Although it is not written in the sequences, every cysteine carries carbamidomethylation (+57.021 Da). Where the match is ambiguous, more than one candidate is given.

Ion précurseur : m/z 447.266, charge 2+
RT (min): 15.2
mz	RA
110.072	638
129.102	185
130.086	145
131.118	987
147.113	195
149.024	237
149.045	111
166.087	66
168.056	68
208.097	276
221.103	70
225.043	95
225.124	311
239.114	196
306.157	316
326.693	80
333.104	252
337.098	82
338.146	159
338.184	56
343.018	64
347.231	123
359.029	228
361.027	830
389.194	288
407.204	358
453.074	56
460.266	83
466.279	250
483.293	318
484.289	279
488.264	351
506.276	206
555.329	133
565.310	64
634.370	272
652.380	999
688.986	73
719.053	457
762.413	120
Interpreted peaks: immonium H at 110.072, y1-H2O at 129.102, y1-NH3 at 130.086, y1 at 147.113, b2-NH3 at 225.124, int. PAH at 306.157, y6++ at 326.693, int. HTV at 338.184, y3 at 347.231, int. PAHT at 407.204, y4-H2O at 466.279, y4 at 484.289, int. PAHTV at 506.276, y5 at 555.329, y6-H2O at 634.370, y6 at 652.380
Top candidate: IQPAHTVK
Estimated probability: 0.99
PTMs: none | Molecular formula: C40H68N12O11 | Monoisotopic mass: 892.5131 Da | Explained intensity: 45% | Cleavages seen: 5 of 7 | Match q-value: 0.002 | Residues the ladder does not order: I1-Q2, T6-V7

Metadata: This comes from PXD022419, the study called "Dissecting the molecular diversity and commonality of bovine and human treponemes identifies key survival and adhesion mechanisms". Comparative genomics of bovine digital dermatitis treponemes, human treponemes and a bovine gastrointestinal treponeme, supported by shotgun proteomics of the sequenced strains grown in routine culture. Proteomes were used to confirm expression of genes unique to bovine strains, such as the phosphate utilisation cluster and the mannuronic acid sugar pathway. Recorded for this sample: organism: Treponema sp. T19; material: cell pellet. Protease for the digest: trypsin. Data acquired on Q Exactive.